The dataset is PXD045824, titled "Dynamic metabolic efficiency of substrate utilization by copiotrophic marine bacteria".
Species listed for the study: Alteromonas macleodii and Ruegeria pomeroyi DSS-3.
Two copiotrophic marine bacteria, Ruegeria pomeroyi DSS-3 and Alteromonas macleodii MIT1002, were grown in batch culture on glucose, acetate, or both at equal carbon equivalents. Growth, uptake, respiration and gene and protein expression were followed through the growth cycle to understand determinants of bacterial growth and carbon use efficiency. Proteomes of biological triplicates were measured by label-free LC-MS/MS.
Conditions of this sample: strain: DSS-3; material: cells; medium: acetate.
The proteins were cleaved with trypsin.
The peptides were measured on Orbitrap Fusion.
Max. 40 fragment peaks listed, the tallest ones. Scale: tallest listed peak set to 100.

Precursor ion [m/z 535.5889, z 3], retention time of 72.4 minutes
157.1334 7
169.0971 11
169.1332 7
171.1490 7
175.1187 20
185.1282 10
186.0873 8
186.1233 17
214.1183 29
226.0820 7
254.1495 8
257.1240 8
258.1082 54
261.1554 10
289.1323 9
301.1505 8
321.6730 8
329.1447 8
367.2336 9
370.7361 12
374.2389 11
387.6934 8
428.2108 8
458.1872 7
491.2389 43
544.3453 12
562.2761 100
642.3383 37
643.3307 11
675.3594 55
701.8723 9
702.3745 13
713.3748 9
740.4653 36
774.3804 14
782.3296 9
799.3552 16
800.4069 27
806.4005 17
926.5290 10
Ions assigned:
175.12 → y1 +R
491.24 → y4 +GQM
562.28 → y5 +A
675.36 → y6 +I
806.40 → y7 +M
214.12 → b2 +VN
428.21 → b4 +VD
799.36 → b7 +ENQ
289.13 → y2-NH3
782.33 → b7-NH3
186.12 → a2
157.13 → int. IA-CO
185.13 → int. IA
186.09 → int. GQ
257.12 → int. AGQ
458.19 → int. NVDE
Candidate: VNVDENQMIAGQMR - 99%
Explained intensity: 51%
Backbone bonds with an ion: 7 of 13
From protein: Thioredoxin (SPO3423, Q5LMY9)
Position in protein: 71-84
Stretches of unproven order: V1-N2, V3-D4, E5-Q7, G11-M13
Probably co-isolated: AADAPVGLLGKG/2 at m/z 534.81, with b3 258.11, y3 261.16, b4 329.14, y4 374.24, y6 544.35, y8 740.47, y10 926.53